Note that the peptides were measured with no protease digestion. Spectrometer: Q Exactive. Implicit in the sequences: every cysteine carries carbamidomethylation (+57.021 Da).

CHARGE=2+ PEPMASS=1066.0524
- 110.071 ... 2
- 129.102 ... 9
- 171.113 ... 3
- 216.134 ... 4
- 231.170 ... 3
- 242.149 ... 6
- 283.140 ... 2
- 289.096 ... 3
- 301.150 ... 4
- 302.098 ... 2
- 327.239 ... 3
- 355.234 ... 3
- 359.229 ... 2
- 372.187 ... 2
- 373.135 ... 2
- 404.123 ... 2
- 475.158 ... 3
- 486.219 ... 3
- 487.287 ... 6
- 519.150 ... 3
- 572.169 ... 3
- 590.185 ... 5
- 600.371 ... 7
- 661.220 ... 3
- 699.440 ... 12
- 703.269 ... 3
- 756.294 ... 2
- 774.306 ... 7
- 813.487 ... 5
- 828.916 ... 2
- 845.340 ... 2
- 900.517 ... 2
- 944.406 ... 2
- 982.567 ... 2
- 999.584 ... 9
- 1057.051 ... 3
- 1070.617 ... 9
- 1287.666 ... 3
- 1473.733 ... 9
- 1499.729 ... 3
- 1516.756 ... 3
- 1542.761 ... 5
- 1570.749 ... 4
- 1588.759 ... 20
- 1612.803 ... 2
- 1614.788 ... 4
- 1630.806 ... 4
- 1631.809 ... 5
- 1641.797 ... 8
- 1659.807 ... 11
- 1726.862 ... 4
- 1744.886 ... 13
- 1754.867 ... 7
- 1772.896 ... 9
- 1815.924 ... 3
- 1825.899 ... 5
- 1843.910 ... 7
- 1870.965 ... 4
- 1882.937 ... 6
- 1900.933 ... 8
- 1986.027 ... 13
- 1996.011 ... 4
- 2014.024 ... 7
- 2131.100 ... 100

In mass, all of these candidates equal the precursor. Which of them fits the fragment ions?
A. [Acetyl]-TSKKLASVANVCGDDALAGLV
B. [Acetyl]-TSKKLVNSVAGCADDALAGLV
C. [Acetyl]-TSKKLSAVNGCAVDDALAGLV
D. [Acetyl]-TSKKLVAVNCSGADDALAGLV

Choose B, [Acetyl]-TSKKLVNSVAGCADDALAGLV. Number of matched b and y ions: 11 for A, 17 for B, 11 for C and 13 for D.

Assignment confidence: high, 98%
Fragment matches: 231.170 (y2) | 359.229 (y4) | 487.287 (b4) | 600.371 (b5) | 699.440 (b6) | 813.487 (b7) | 900.517 (b8) | 999.584 (b9) | 1070.617 (b10) | 1287.666 (b12) | 1473.733 (b14) | 1588.759 (b15) | 1659.807 (b16) | 1772.896 (b17) | 1843.910 (b18) | 1900.933 (b19) | 2014.024 (b20) | 982.567 (b9-NH3) | 1570.749 (b15-H2O) | 1641.797 (b16-H2O) | 1754.867 (b17-H2O) | 1825.899 (b18-H2O) | 1882.937 (b19-H2O) | 1996.011 (b20-H2O) | 1631.809 (a16) | 1744.886 (a17) | 1815.924 (a18) | 1986.027 (a20) | 1057.051 (parent-H2O++) | 2131.100 (parent) | 171.113 (internal VA) | 216.134 (internal SK) | 242.149 (internal LAG) | 283.140 (internal VNS-H2O) | 289.096 (internal AGC) | 301.150 (internal VNS) | 302.098 (internal ADD) | 355.234 (internal LAGL) | 372.187 (internal NSVA) | 373.135 (internal ADDA) | 404.123 (internal GCAD)